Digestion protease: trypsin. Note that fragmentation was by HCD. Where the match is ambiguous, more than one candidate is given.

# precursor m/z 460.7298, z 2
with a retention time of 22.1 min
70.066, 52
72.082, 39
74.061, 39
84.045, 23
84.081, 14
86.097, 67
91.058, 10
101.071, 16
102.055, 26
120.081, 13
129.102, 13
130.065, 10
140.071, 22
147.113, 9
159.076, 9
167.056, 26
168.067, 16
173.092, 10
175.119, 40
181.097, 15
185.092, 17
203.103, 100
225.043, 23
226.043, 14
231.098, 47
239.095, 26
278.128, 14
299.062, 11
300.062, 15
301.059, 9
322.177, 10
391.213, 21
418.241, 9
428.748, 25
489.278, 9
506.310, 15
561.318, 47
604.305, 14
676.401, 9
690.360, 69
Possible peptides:
* TEEGLICR	98%
Mods: none
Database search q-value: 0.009
Explained peaks:
175.119,y1
278.128,y2
391.213,y3
561.318,y5
690.360,y6
231.098,b2
74.061,a1
203.103,a2
84.045,E-H2O immonium
86.097,L/I immonium
102.055,E immonium